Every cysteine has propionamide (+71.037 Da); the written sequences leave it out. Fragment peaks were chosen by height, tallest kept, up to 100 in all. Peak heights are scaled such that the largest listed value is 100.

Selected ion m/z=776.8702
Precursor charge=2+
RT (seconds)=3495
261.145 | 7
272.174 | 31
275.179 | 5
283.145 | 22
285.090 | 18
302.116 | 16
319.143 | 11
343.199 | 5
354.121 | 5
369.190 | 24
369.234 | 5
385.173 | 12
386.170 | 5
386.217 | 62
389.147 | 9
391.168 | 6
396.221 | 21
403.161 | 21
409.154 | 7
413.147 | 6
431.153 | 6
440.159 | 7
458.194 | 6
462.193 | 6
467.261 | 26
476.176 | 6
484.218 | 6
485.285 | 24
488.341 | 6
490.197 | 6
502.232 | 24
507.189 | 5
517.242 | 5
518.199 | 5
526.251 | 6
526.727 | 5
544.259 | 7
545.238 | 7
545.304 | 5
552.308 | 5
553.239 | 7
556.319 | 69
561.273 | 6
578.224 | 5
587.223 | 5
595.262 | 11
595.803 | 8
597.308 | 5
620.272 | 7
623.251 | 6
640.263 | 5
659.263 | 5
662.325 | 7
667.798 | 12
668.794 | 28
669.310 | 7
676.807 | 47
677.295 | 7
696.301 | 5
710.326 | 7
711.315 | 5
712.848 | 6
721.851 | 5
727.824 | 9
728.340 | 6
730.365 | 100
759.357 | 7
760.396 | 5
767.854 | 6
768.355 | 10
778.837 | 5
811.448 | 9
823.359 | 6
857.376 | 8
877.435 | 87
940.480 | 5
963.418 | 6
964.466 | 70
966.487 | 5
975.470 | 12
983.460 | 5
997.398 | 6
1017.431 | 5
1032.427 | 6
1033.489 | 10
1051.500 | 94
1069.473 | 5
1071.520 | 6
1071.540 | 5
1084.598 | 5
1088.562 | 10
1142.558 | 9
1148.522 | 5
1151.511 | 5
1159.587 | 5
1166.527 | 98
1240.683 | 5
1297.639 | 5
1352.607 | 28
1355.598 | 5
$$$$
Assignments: 272.174 (y2+), 302.116 (int(WD)), 369.190 (b3-H2O+), 386.217 (y3+), 389.147 (int(WDS)), 403.161 (int(TWD)), 409.154 (int(SFC)), 476.176 (int(WDSS)), 484.218 (b4-H2O+), 485.285 (y4+), 490.197 (int(TWDS)), 502.232 (b4+), 517.242 (y9-H2O++), 526.251 (y9++), 556.319 (y5+), 667.798 (y11-H2O++), 676.807 (y11++), 730.365 (y6+), 767.854 (parent-H2O++), 768.355 (parent-NH3++), 823.359 (b7+), 877.435 (y7+), 964.466 (y8+), 997.398 (b8+), 1033.489 (y9-H2O+), 1051.500 (y9+), 1148.522 (y10-H2O+), 1166.527 (y10+), 1352.607 (y11+)
Sequence: VTWDSSFCAVNPR, probability 99%
Molecular formula: C68H101N19O21S
Theoretical neutral mass: 1551.7140 Da
Mass error: +7.6 ppm
Explained intensity: 63%
Order taken from the database: V1-T2, P12-R13

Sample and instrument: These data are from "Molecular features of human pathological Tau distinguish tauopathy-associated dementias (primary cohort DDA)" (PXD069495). The sample was prepared from Homo sapiens. Protein digestion was performed with trypsin. Note that the instrument was timsTOF Pro.